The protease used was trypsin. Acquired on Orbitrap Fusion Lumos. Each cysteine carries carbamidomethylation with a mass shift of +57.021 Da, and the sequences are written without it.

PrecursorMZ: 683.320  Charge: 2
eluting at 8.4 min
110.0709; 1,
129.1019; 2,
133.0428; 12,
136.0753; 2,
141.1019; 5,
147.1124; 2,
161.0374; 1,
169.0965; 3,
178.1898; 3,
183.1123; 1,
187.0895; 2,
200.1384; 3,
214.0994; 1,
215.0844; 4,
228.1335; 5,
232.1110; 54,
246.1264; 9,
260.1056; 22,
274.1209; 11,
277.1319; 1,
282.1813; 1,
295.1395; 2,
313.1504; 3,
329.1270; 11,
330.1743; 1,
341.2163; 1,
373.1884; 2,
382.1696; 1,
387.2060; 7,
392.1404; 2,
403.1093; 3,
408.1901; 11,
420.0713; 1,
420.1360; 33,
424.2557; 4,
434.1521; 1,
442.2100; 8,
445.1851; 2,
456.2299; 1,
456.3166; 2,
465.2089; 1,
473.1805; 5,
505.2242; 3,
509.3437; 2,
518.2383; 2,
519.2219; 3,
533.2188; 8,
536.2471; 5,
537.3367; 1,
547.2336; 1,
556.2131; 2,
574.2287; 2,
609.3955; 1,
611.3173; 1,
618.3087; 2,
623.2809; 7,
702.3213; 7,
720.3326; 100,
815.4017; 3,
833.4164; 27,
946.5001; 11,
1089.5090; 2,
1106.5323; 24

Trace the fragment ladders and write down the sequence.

Neutral mass 1364.625 Da (precursor m/z 683.320, 2+).

y series | from C-terminus | start H2O + H+ (19.018):
y1 147.1124: +128.0946 = K
y3 408.1901: +261.0777 = a mass that would fit C(+57.02) + T, or M(+15.99) + N
y4 536.2471: +128.0570 = Q
y5 623.2809: +87.0338 = S
y6 720.3326: +97.0517 = P
y7 833.4164: +113.0838 = L/I
y8 946.5001: +113.0837 = L/I
y9 1106.5323: +160.0322 = C(+57.02)
Subtract the last y ion from the whole peptide (MH+): 259.10 = a mass that would fit C(+57.02) + V, or M + Q

Here is the b series, read from the N-terminus and starting from a proton (1.007):
b2 260.1056: +259.0983 = a mass that would fit C(+57.02) + V, or M + Q
b3 420.1360: +160.0304 = C(+57.02)
b4 533.2188: +113.0828 = L/I

These steps get as far as [gap 259.0983]CLLPSQ[gap 261.0777]K, leaving the gaps open. Mass does not tell L from I, so L stands for either.

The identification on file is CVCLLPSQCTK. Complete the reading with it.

The gap of 259.0983 is C(+57.02)V, calculated 259.099.
The gap of 261.0777 is C(+57.02)T, calculated 261.078.
Calculated mass 1364.625 Da; observed 1364.625 Da.

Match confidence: confident
Annotation: 129.1019 is y1-H2O+, 133.0428 is a1+, 147.1124 is y1+, 232.1110 is a2+, 246.1264 is int CL-CO, 260.1056 is b2+, 274.1209 is int CL, 295.1395 is int PSQ-H2O, 313.1504 is int PSQ, 373.1884 is int VCL, 387.2060 is int CLL, 392.1404 is a3+, 408.1901 is y3+, 420.1360 is b3+, 473.1805 is int PSQC, 505.2242 is a4+, 518.2383 is y4-H2O+, 519.2219 is y4-NH3+, 533.2188 is b4+, 536.2471 is y4+, 574.2287 is int PSQCT, 623.2809 is y5+, 702.3213 is y6-H2O+, 720.3326 is y6+, 815.4017 is y7-H2O+, 833.4164 is y7+, 946.5001 is y8+, 1089.5090 is y9-NH3+, 1106.5323 is y9+